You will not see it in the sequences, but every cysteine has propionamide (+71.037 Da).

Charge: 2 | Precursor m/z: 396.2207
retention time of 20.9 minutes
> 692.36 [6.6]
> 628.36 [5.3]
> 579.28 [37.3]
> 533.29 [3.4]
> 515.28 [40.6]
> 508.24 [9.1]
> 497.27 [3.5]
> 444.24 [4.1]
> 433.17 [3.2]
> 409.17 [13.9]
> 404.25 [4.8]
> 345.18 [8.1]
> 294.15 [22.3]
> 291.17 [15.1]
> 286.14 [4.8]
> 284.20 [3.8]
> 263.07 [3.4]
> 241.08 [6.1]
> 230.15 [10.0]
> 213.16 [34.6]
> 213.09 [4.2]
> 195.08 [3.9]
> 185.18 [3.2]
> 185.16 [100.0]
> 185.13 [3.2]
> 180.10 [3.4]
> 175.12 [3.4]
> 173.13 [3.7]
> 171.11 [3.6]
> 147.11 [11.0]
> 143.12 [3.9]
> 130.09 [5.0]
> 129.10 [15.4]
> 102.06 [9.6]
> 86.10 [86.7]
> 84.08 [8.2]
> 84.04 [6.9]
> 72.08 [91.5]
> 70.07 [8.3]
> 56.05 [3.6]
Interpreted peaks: y_1 +K (147.11); y_2 +M[+15.9949] (294.15); y_3 +D (409.17); y_4 +V (508.24); y_5 +A (579.28); y_6 +L (692.36); b_2 +VL (213.16); b_3 +A (284.20); y_1-H2O (129.10); y_1-NH3 (130.09); y_2-CH4SO (230.15); y_3-CH4SO (345.18); y_4-CH4SO (444.24); y_5-CH4SO (515.28); y_6-CH4SO (628.36); a_2 (185.16); int AV-CO (143.12); int AV (171.11); int LA (185.13); int DM[+15.9949] (263.07); int AVD (286.14); int AVDM[+15.9949] (433.17); immonium V (72.08); immonium K-NH3 (84.08); immonium L/I (86.10)
Call: VLAVDM[+15.9949]K (99%)
Elemental formula: C34H62N8O11S
Monoisotopic mass: 790.4259 Da
Mass error: +1.2 ppm
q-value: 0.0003
Protein match: Epoxide hydrolase 2 (EPHX2, F6QS88)
Protein positions: 314-320
Taxon: Bos taurus
Residues the ladder does not order: none

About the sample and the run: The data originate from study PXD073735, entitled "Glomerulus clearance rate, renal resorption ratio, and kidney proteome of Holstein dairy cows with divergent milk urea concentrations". Species of origin: Bos taurus. Sample conditions: strain: German Holstein; material: kidney cortex and medulla; medium: total mixed ration, 15% crude protein. Digested with trypsin. Source instrument: Q Exactive HF.